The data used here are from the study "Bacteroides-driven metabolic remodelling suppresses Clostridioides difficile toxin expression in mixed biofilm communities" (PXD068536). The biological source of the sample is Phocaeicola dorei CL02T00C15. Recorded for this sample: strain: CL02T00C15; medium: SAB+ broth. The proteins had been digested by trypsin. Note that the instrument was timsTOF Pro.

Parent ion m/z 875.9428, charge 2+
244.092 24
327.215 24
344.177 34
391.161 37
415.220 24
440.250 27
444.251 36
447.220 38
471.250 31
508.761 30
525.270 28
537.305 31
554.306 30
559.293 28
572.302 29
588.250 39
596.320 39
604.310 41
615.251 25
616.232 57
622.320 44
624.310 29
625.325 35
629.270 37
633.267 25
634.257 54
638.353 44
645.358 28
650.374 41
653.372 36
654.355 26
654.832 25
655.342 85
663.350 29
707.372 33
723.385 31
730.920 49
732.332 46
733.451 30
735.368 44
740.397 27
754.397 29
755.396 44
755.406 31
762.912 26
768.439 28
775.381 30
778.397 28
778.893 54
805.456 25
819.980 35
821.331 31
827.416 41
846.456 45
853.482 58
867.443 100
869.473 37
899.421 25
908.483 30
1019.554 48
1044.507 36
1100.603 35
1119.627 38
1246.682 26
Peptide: NEFNGAVIQAFLDQGK - 99%
Mods: none; Chemical formula: C78H119N21O25; Mass error: +1.4 ppm; Share of listed intensity explained: 21%; Cleavages seen: 7 of 15; Protein: SusD/RagB family nutrient-binding outer membrane lipoprotein (E1J06_18920, A0A4R4HEP0); Precursor neutral mass: 1749.871 Da
Explained peaks: 244.092 b2, 391.161 b3, 447.220 y4, 615.251 b6-18, 616.232 b6-17, 633.267 b6, 707.372 y6, 732.332 b7, 754.397 y14^2, 827.416 b8-18, 1019.554 y9, 1044.507 b10, 1100.603 y10-18, 1246.682 y12